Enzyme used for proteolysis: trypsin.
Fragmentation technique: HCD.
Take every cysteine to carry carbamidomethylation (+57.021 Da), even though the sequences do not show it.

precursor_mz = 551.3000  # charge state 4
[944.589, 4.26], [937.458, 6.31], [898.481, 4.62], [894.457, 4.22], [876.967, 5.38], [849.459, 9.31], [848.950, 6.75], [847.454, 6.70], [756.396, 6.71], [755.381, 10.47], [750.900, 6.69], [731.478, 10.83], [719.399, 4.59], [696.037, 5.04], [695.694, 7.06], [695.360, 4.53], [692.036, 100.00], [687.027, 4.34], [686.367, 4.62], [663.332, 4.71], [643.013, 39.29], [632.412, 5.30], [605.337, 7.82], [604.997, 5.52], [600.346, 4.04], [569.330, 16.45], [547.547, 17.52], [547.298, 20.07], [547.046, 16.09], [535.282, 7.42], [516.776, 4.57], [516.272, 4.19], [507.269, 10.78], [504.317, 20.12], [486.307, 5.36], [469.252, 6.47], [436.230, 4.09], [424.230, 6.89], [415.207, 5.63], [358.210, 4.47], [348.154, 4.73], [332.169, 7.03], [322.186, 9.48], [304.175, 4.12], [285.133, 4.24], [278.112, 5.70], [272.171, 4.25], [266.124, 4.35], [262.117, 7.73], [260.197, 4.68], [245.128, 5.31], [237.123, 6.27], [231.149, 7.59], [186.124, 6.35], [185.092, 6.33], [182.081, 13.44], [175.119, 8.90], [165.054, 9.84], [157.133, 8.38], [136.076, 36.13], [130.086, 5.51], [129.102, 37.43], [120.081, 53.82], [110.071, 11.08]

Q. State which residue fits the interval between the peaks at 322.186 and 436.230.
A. The difference is 114.044, which corresponds to asparagine (N), residue mass 114.043.

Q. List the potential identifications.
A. KFNVGRAYELLRGYVNFR (prob. 0.90)

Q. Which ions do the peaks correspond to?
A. 120.081 (immonium F), 136.076 (immonium Y), 175.119 (y1+), 262.117 (internal-FN), 304.175 (y2-H2O+), 322.186 (y2+), 436.230 (y3+), 547.046 (prec-NH3++++), 547.298 (prec-NH3++++ iso1), 547.547 (prec-NH3++++ iso2), 569.330 (y9++), 604.997 (y15+++), 605.337 (y15+++ iso1), 643.013 (y16+++), 692.036 (y17+++), 750.900 (y12++), 755.381 (y6+), 848.950 (y14-NH3++), 849.459 (y14-NH3++ iso1), 894.457 (y7-NH3+), 898.481 (y15-NH3++)

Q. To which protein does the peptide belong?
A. Retinaldehyde-binding protein 1 (RLBP1, P12271), residues 104 to 121.